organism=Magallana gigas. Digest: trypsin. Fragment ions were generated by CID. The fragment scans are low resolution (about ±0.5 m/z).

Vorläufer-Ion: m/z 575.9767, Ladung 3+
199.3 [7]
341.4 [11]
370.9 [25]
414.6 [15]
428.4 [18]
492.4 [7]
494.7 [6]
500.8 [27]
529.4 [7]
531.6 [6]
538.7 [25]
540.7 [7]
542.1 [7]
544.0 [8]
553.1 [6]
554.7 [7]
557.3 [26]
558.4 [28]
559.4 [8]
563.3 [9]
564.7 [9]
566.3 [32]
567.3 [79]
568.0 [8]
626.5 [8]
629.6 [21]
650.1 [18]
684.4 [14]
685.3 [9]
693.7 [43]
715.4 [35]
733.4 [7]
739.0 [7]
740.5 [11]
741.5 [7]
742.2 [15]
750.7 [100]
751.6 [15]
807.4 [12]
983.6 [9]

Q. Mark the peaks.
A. 750.7 y13 2+ | 567.3 b5-NH3 | 693.7 y12 2+ or b12 2+ | 566.3 b5-H2O | 500.8 y13 3+ | 557.3 y5 | 538.7 y14 3+ | 629.6 y11 2+ | 428.4 y4 | 650.1 b11 2+ | 742.2 b13 2+ | 414.6 y7 2+ | 684.4 b12-H2O 2+ or y12-H2O 2+ | 807.4 y14 2+ | 341.4 y3 or b3 | 199.3 a2

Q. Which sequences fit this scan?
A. IINKDTVDRNESPPK
Match probability: 99%
Alternative assignments: none in contention

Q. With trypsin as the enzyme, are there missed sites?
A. Yes; the enzyme missed 2, after K4 and R9.

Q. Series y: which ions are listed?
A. y4, y5, y7, y11, y13 and y14.